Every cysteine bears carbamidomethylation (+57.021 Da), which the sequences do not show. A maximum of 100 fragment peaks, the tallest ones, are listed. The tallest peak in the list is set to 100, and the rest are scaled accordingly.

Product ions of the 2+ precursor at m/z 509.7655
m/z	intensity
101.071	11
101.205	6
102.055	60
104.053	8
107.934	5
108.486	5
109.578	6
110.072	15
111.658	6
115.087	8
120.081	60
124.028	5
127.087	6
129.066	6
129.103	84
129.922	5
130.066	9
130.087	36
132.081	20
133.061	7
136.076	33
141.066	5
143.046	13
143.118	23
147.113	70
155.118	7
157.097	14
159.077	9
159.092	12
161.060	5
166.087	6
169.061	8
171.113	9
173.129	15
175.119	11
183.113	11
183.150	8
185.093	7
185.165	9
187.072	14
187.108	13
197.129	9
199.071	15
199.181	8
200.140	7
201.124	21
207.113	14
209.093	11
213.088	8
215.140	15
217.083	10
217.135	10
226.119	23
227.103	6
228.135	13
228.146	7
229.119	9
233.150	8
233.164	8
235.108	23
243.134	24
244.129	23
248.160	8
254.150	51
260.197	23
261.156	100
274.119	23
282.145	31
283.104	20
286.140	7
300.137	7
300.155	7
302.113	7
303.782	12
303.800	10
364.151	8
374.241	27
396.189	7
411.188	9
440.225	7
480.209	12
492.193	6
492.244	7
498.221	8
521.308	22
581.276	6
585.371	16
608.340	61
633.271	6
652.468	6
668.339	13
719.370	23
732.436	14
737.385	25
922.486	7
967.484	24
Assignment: (pyro)-QGLESFINK
Confidence in the match: very strong
Elemental formula: C46H71N11O15 | Monoisotopic mass: 1017.5131 Da | Precursor mass error: +3.3 ppm | Matched intensity: 47% | Bond coverage: 7 of 8 | Measured neutral mass: 1017.516 Da | Residues the ladder does not order: Q1-G2
Fragment assignments: 101.071 -> imm Q, 102.055 -> imm E, 120.081 -> imm F, 129.103 -> y1-H2O, 130.087 -> y1-NH3, 141.066 -> a2, 147.113 -> y1, 169.061 -> b2, 244.129 -> y2-NH3, 254.150 -> a3, 261.156 -> y2, 282.145 -> b3, 300.155 -> internal GLE, 364.151 -> internal ESF, 374.241 -> y3, 411.188 -> b4, 480.209 -> b5-H2O, 498.221 -> b5, 521.308 -> y4, 608.340 -> y5, 719.370 -> y6-H2O, 737.385 -> y6

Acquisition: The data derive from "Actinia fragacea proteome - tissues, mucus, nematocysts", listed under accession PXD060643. Source species: Actinia fragacea. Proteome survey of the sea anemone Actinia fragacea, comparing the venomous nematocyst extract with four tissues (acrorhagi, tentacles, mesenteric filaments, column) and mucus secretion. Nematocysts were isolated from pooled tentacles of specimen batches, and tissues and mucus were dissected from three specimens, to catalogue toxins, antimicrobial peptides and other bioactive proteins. The sample: extract: SDT buffer protein extract, trypsin digest. Proteolysis was carried out with trypsin. MS2 spectra: HCD, acquired on Q Exactive HF.